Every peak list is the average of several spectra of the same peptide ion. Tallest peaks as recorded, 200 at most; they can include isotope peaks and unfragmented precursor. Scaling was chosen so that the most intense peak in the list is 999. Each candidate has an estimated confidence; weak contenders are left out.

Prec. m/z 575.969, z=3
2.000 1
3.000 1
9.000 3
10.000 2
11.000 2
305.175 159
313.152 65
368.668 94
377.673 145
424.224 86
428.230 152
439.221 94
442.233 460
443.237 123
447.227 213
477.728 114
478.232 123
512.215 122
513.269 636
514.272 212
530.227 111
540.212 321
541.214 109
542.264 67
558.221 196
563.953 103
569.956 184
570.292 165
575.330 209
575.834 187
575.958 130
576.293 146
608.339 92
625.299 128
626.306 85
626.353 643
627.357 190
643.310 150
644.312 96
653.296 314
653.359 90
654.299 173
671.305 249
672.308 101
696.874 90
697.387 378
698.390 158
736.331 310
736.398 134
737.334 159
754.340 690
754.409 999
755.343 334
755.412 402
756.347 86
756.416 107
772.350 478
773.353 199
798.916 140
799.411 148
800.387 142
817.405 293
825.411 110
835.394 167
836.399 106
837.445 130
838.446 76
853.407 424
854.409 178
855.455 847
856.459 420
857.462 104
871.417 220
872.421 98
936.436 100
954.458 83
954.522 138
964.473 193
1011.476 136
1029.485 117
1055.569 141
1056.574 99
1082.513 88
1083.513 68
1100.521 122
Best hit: EGFSHITVTGALAHGTK
Est. probability: 0.99
Modified residues: none; Molecular formula: C76H120N22O24; Order not fixed by the main ion series: G2-F3, G15-K17
Assignments: 754.409 is y8, 855.455 is y9, 754.340 is b7-H2O, 626.353 is y6, 513.269 is y5, 772.350 is b7, 442.233 is y4, 853.407 is b8-H2O, 856.459 is y9+i, 755.412 is y8+i, 697.387 is y7, 755.343 is b7-H2O+i, 540.212 is b5-H2O, 653.296 is b6-H2O, 671.305 is b6, 871.417 is b8, 514.272 is y5+i, 773.353 is b7+i, 558.221 is b5, 627.357 is y6+i, 569.956 is p-H2O^3, 854.409 is b8-H2O+i, 654.299 is b6-H2O+i, 570.292 is p-H2O^3+i, 305.175 is y3, 698.390 is y7+i, 428.230 is y9^2, 643.310 is a6, 799.411 is y16^2+i, 576.293 is p^3+i, 377.673 is b7-H2O^2, 1055.569 is y11, 798.916 is y16^2, 954.522 is y10, 1011.476 is b10-H2O, 736.398 is y8-H2O, 837.445 is y9-H2O, 575.958 is p^3, 443.237 is y4+i, 478.232 is b9-H2O^2+i, 1100.521 is b11, 1029.485 is b10, 477.728 is b9-H2O^2, 530.227 is a5, 541.214 is b5-H2O+i, 756.416 is y8+2i, 857.462 is y9+2i, 672.308 is b6+i, 1056.574 is y11+i, 872.421 is b8+i, 644.312 is a6+i, 439.221 is internal SHIT, 608.339 is y6-H2O, 696.874 is y14^2, 653.359 is y13^2, 1082.513 is b11-H2O, 756.347 is b7-H2O+2i, 424.224 is y4-H2O, 954.458 is b9-H2O, 838.446 is y9-H2O+i, 1083.513 is b11-H2O+i

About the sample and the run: Sample organism: Zea mays. Fragmentation | CID.